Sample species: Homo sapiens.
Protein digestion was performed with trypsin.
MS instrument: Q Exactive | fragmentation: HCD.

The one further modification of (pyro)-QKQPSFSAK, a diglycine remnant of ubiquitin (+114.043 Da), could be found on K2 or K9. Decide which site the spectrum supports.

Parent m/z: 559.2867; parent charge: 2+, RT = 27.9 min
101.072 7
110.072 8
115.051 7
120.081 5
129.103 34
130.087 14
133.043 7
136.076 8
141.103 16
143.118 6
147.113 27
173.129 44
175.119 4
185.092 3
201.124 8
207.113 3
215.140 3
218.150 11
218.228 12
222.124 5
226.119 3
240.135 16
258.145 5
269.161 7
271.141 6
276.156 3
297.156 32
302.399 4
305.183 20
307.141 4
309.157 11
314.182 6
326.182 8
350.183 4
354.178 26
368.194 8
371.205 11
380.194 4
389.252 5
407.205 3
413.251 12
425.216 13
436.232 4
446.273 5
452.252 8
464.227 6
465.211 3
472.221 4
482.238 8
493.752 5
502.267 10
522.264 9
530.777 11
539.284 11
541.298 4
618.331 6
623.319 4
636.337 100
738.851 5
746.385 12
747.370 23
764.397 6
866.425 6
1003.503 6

The modification must be on K2, not on K9, to fit y1 at 147.113, b2 at 354.178 and y6 at 636.337. The location is K2: (pyro)-QK(gg)QPSFSAK.

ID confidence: 0.99
Identified fragments: 636.337 y6; 129.103 y1-H2O; 147.113 y1; 354.178 b2; 747.370 y7-NH3; 305.183 y3; 130.087 y1-NH3; 746.385 y7-H2O; 218.150 y2; 371.205 int(K(gg)Q); 539.284 y5; 482.238 b3; 452.252 y4; 201.124 y2-NH3; 326.182 a2; 101.072 imm(Q); 618.331 y6-H2O; 764.397 y7; 464.227 b3-H2O; 120.081 imm(F); 185.092 int(PS); 226.119 int(QP); 465.211 b3-NH3